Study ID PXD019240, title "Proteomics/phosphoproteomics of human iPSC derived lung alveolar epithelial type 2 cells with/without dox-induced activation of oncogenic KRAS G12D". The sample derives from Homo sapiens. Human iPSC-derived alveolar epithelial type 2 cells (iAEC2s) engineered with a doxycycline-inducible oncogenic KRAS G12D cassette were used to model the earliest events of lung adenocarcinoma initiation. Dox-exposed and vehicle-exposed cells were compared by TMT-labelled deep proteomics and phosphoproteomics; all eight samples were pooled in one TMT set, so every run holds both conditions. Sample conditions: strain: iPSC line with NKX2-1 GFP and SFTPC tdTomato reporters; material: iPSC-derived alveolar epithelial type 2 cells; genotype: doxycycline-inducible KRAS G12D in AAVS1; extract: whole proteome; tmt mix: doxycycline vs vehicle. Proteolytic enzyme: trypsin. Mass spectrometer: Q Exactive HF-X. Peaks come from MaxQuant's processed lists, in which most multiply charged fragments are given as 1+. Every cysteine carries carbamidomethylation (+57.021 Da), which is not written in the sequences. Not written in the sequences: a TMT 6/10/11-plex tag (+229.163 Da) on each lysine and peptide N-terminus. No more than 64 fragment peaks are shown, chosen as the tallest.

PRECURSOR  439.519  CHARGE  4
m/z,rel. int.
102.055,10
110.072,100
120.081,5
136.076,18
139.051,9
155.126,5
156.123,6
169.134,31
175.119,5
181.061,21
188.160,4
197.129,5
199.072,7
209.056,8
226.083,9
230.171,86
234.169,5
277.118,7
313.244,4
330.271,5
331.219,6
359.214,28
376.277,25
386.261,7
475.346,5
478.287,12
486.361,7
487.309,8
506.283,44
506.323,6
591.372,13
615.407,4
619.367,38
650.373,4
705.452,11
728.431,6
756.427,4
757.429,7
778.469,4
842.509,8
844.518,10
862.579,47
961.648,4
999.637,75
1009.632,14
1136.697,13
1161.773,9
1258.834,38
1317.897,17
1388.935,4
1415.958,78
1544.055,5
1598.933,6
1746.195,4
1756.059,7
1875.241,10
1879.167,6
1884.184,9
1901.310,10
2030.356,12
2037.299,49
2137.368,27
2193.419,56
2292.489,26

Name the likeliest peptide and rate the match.
EFLHHKEK
Confidence: almost certain, 99%

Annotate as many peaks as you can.
102.06 immonium E; 110.07 immonium H; 120.08 immonium F; 230.17 intact tag; 331.22 a1; 359.21 b1; 376.28 y1; 478.29 a2; 487.31 y2-H2O; 506.28 b2; 591.37 a3; 619.37 b3; 728.43 a4; 756.43 b4; 862.58 y3; 999.64 y4; 1136.70 y5

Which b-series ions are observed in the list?
b1, b2, b3 and b4.